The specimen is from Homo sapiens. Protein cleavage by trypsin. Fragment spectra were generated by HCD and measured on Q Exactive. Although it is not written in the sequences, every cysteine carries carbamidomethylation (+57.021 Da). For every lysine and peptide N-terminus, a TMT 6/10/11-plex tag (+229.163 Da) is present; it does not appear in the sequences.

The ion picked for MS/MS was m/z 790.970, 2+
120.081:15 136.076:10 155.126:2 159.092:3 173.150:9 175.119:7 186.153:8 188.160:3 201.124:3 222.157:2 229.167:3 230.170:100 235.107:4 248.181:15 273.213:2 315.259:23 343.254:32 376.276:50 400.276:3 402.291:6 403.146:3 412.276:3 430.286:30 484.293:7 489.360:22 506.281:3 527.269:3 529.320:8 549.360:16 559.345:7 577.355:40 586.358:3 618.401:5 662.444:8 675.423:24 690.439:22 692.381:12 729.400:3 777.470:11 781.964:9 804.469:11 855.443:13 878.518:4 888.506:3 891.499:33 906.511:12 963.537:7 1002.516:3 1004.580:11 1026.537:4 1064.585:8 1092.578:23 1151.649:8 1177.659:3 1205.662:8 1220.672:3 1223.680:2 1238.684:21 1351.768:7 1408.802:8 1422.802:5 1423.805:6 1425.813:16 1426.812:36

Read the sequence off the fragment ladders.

The precursor has m/z 790.970 and charge 2+, which gives a neutral mass of 1579.925 Da.

y ions read from the C-terminal end; the starting point is water plus a proton (19.018):
y1 376.276: +357.258 = K(+229.16)
y2 489.360: +113.084 = L/I
y3 618.401: +129.041 = E
y4 675.423: +57.022 = G
y5 804.469: +129.046 = E
y6 891.499: +87.030 = S
y7 1004.580: +113.081 = L/I
y8 1151.649: +147.069 = F
y9 1238.684: +87.035 = S
What is left from the last y ion to MH+: 342.25 = L/I with the terminal +229.16

In the b series, reading runs from the N-terminus and begins at a proton (1.007):
b1 343.254: +342.247 = L/I with the terminal +229.16
b2 430.286: +87.032 = S
b3 577.355: +147.069 = F
b4 690.439: +113.084 = L/I
b5 777.470: +87.031 = S
b6 906.511: +129.041 = E
b7 963.537: +57.026 = G
b8 1092.578: +129.041 = E
b9 1205.662: +113.084 = L/I
The last b ion falls 357.26 short of MH+ minus water, which corresponds to K(+229.16)

The peptide matched here is LSFISEGEIK; its mass is calculated as 1579.923 Da. The masses do not tell L from I, so that choice is not read from the ladders.

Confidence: firm, 99%
Interpreted peaks:
* 230.170 = cleaved tag
* 376.276 = y1
* 577.355 = b3
* 891.499 = y6
* 343.254 = b1
* 430.286 = b2
* 675.423 = y4
* 1092.578 = b8
* 315.259 = a1
* 489.360 = y2
* 690.439 = b4
* 1238.684 = y9
* 549.360 = a3
* 120.081 = F immonium
* 906.511 = b6
* 1004.580 = y7
* 804.469 = y5
* 777.470 = b5
* 781.964 = prec-H2O^2+
* 1151.649 = y8
* 662.444 = a4
* 1064.585 = a8
* 1205.662 = b9
* 559.345 = b3-H2O
* 963.537 = b7
* 402.291 = a2
* 618.401 = y3
* 878.518 = a6
* 235.107 = internal SF
* 1220.672 = y9-H2O
* 403.146 = internal SEGE
* 412.276 = b2-H2O
* 888.506 = b6-H2O
* 201.124 = internal IS
* 1177.659 = a9